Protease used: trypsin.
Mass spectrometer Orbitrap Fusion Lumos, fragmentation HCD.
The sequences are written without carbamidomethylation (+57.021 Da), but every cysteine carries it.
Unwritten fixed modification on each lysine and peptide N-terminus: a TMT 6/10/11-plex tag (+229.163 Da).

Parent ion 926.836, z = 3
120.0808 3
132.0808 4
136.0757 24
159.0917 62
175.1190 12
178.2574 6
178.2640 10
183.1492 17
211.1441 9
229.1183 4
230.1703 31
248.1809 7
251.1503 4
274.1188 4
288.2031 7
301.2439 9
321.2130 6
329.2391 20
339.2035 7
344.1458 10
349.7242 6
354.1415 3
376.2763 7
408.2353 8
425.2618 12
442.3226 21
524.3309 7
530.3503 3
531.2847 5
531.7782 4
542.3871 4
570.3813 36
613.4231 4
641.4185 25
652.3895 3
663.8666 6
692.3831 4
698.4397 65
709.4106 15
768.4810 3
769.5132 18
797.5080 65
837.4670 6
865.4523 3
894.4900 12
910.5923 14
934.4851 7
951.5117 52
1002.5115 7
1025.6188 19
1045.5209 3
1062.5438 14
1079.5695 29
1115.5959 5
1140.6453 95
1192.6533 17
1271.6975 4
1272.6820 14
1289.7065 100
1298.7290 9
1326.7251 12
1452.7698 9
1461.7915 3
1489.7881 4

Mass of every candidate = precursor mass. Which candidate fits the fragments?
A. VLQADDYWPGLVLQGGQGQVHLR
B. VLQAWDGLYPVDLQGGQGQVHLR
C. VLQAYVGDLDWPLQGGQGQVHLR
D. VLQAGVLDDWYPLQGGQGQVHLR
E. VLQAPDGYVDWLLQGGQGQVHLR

Select D (VLQAGVLDDWYPLQGGQGQVHLR).

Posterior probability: 99%
Explained peaks:
- 175.1190: y1+
- 288.2031: y2+
- 425.2618: y3+
- 524.3309: y4+
- 652.3895: y5+
- 709.4106: y6+
- 837.4670: y7+
- 894.4900: y8+
- 951.5117: y9+
- 1079.5695: y10+
- 1192.6533: y11+
- 1289.7065: y12+
- 1452.7698: y13+
- 329.2391: b1+
- 442.3226: b2+
- 570.3813: b3+
- 641.4185: b4+
- 698.4397: b5+
- 797.5080: b6+
- 910.5923: b7+
- 1025.6188: b8+
- 1140.6453: b9+
- 1326.7251: b10+
- 1489.7881: b11+
- 408.2353: y3-NH3+
- 692.3831: y6-NH3+
- 934.4851: y9-NH3+
- 1062.5438: y10-NH3+
- 531.7782: y10-NH3++
- 1272.6820: y12-NH3+
- 301.2439: a1+
- 542.3871: a3+
- 613.4231: a4+
- 769.5132: a6+
- 1298.7290: a10+
- 1461.7915: a11+
- 183.1492: int PL-CO
- 211.1441: int PL
- 229.1183: int LD
- 251.1503: int HL
- 339.2035: int PLQ
- 344.1458: int LDD
- 136.0757: Y immonium
- 159.0917: W immonium
- 230.1703: tag ion